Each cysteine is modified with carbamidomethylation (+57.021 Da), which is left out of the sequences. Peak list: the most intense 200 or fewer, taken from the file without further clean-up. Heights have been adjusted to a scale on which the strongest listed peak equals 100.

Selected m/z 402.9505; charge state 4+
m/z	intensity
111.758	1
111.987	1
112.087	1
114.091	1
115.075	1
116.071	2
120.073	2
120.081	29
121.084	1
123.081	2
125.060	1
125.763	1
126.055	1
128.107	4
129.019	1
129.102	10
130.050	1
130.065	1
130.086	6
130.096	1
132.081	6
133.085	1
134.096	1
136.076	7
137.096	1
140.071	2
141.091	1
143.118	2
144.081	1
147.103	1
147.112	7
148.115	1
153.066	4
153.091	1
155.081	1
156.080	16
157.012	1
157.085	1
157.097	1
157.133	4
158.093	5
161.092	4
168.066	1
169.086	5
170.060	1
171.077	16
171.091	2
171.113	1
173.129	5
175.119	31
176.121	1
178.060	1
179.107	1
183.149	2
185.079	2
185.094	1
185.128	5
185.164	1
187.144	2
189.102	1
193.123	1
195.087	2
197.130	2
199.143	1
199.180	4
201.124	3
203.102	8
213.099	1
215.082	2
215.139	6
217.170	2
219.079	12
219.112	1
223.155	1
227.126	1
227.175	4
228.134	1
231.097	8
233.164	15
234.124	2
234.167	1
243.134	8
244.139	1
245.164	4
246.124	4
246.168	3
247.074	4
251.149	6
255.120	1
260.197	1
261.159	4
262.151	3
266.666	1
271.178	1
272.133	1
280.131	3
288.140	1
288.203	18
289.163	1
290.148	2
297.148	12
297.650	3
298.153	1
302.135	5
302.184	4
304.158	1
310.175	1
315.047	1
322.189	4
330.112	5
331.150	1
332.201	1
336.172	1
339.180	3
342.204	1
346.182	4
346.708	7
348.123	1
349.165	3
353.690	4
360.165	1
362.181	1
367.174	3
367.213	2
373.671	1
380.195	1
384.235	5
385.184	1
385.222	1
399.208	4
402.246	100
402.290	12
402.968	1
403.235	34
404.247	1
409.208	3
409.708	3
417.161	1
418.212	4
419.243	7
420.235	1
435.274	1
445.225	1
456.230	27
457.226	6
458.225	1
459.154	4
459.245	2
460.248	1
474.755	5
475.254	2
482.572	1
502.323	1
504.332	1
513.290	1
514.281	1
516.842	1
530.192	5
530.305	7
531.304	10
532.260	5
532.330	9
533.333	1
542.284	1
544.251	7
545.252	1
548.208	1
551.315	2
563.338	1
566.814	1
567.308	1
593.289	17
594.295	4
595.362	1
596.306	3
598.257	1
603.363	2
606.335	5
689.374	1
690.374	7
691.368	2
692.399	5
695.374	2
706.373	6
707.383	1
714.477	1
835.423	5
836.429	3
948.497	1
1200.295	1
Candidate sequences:
1. N[Deamidated]MTEALLELHGHSR, probability 0.98
Intensity explained: 24%
Backbone bonds with an ion: 12 of 13
Protein: Coronin-2B (Coro2b, Q8BH44)
Position in protein: 125-138
Species: Mus musculus
Neutral mass: 1607.773 Da
Residues whose order the peaks leave open: N1-M2
Peak annotations: 112.087: R-NH3 immonium, 158.093: y1-NH3, 175.119: y1, 176.121: y1 isotope, 219.079: a2, 244.139: y2-H2O, 247.074: b2, 262.151: y2, 288.140: y5-H2O^2+, 297.148: y5^2+, 297.650: y5^2+ isotope, 298.153: y5^2+ 2nd isotope, 302.135: TEA internal, 330.112: b3-H2O, 348.123: b3, 353.690: y6^2+, 362.181: ELH-H2O internal, 380.195: ELH internal, 399.208: y3, 409.208: y7-H2O^2+, 409.708: y7-H2O^2+ isotope, 418.212: y7^2+, 456.230: y4, 459.154: b4-H2O, 474.755: y8^2+, 475.254: y8^2+ isotope, 530.192: b5-H2O, 548.208: b5, 566.814: y10^2+, 593.289: y5, 594.295: y5 isotope, 706.373: y6, 707.383: y6 isotope, 835.423: y7, 836.429: y7 isotope, 948.497: y8

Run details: The analysed material came from Mus musculus. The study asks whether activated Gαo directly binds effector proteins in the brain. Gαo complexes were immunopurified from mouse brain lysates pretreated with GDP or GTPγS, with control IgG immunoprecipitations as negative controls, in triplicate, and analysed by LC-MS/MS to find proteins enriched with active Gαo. Conditions of this sample: material: whole brain lysate immunoprecipitate; treatment: anti-Gαo IP, GTPγS; dose: 100 µM nucleotide; extract: gel plug in-gel tryptic digest. Protease used: trypsin. Mass spectrometer Q Exactive Plus, fragmentation HCD.